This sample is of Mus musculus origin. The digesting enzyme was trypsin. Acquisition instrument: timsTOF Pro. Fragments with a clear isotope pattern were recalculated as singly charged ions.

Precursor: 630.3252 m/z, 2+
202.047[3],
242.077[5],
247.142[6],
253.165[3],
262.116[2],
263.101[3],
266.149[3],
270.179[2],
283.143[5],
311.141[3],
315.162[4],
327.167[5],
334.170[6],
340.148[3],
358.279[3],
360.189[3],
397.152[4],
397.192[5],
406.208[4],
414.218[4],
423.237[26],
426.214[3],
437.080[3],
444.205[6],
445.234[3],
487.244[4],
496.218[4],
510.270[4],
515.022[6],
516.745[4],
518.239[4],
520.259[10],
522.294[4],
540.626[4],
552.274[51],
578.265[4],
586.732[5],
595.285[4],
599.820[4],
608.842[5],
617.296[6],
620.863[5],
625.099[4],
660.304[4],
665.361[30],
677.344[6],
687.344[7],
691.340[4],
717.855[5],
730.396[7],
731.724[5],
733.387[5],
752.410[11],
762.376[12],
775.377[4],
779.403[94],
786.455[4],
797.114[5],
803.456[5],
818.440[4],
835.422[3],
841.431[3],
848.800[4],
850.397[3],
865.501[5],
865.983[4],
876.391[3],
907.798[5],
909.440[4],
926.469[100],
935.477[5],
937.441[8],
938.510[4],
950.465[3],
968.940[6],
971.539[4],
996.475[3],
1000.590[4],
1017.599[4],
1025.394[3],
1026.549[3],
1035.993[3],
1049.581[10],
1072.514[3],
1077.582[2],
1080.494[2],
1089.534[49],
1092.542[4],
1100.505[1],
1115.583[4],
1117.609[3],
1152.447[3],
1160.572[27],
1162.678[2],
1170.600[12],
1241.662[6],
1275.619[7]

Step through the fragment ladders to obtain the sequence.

The precursor's neutral mass is 1258.636 Da, given m/z 630.3252 and charge 2+.

y series, C-terminal end first, starting from the mass of water plus a proton (19.018):
y? 423.237: +404.219 = an open gap
y? 552.274: +129.037 = E
y? 665.361: +113.087 = L/I
y? 779.403: +114.042 = N
y? 926.469: +147.066 = F
y? 1089.534: +163.065 = Y
y? 1160.572: +71.038 = A
Step from the final y ion to the whole peptide (MH+): 99.07 = V

b ions, from the N-terminus, starting at a proton (1.007):
b? 334.170: +333.163 = a gap that could be F + W
b? 595.285: +261.115 = a gap that could be F + N

Sequence with mass gaps: VAYFNLE<404.219>. Leu and Ile weigh the same, so both are written L.

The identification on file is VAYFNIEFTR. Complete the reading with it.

- FTR: calculated 404.217, observed 404.219
Total: 1258.635 Da calculated, 1258.636 Da from the precursor.

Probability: 99%
Interpreted peaks: y7 926.469, y6 779.403, y4 552.274, y8 1089.534, y5 665.361, y9 1160.572, y3 423.237, y6-NH3 762.376, b3 334.170, b5 595.285, y3-NH3 406.208, int AYFN 496.218, b6-NH3 691.340, b5-NH3 578.265, y7-NH3 909.440, y8-NH3 1072.514, int FN 262.116